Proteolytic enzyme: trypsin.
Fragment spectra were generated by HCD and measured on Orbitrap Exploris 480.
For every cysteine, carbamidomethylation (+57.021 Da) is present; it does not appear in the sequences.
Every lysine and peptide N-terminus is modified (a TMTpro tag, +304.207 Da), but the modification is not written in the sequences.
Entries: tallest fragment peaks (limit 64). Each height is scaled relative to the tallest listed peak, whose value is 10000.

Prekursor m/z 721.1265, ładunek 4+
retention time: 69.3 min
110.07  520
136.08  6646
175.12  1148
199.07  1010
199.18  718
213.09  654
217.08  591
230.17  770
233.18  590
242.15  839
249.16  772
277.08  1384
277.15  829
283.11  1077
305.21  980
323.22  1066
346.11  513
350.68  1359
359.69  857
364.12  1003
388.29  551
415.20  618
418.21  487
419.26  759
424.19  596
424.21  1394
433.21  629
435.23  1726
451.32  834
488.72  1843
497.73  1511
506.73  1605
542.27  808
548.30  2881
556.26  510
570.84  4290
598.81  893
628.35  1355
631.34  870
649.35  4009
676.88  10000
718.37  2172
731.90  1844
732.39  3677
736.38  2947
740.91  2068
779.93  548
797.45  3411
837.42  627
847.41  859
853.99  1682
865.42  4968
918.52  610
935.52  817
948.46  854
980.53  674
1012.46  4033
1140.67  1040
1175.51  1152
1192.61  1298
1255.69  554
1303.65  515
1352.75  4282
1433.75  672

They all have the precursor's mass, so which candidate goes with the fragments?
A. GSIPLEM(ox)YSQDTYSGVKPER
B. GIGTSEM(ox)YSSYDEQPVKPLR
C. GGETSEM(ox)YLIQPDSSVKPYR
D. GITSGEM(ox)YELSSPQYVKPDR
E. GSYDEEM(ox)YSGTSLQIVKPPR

(C)

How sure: 0.99
Fragment assignments:
Y immonium: 136.08
y(1): 175.12
int SE-H2O: 199.07
int PD: 213.09
int SE: 217.08
int IQ: 242.15
int YL-CO: 249.16
int EM(ox): 277.08
int YL: 277.15
cleaved tag: 305.21
int SEM(ox)-H2O: 346.11
int SEM(ox): 364.12
y(3)-NH3: 418.21
b(2): 419.26
int M(ox)YL: 424.19
y(3): 435.23
b(3): 548.30
y(7)++: 570.84
y(8)++: 628.35
b(4)-H2O: 631.34
b(4): 649.35
y(9)++: 676.88
b(5)-H2O: 718.37
y(10)-H2O++: 731.90
y(10)-NH3++: 732.39
b(5): 736.38
y(10)++: 740.91
y(11)++: 797.45
a(6): 837.42
b(6)-H2O: 847.41
y(12)++: 853.99
b(6): 865.42
int PDSSVK: 918.52
y(13)++: 935.52
b(7)-CH4SO: 948.46
b(7): 1012.46
y(7): 1140.67
b(8): 1175.51
y(8): 1255.69
y(9): 1352.75